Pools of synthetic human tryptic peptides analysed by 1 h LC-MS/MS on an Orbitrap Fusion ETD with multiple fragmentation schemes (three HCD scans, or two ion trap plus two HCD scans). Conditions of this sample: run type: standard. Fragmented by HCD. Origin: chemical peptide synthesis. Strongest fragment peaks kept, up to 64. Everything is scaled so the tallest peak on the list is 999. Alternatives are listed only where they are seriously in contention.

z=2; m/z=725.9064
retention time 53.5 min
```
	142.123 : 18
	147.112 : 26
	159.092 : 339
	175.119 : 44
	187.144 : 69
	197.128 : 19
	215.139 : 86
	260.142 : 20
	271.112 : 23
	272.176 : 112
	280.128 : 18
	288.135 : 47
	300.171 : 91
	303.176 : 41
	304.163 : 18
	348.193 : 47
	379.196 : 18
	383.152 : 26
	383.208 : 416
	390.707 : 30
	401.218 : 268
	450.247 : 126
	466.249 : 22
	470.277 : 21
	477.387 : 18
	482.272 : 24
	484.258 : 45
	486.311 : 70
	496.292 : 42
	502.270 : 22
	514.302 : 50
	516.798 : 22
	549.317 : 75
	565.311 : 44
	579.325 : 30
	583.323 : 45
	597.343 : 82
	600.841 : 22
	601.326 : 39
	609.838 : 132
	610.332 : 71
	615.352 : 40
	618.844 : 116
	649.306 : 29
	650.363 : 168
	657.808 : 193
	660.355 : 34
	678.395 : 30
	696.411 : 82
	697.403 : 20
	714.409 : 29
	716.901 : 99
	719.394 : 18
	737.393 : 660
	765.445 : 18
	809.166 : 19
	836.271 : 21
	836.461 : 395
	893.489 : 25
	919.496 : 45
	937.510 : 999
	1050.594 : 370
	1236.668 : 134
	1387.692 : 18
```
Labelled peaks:
y1 +R	175.119
y2 +Q	303.176
y3 +F	450.247
y4 +V	549.317
y5 +T	650.363
y6 +S	737.393
y7 +V	836.461
y8 +T	937.510
y9 +L	1050.594
y10 +W	1236.668
y10++	618.844
b2 +LT	215.139
b3 +W	401.218
b4 +L	514.302
b5 +T	615.352
y8-H2O	919.496
y9-H2O++	516.798
y10-H2O++	609.838
y10-NH3++	610.332
y11-H2O++	660.355
b2-H2O	197.128
b3-H2O	383.208
b4-H2O	496.292
b5-H2O	597.343
b6-H2O	696.411
a2	187.144
precursor-H2O++	716.901
int WL-CO	272.176
int TW	288.135
int WL	300.171
int TVF	348.193
int TWLT	502.270
Imm-W	159.092
Proposed sequence: LTWLTVSTVFQR - 99%
Molecular formula: C68H107N17O18; Precursor neutral mass: 1449.798 Da; Residues whose order the peaks leave open: L1-T2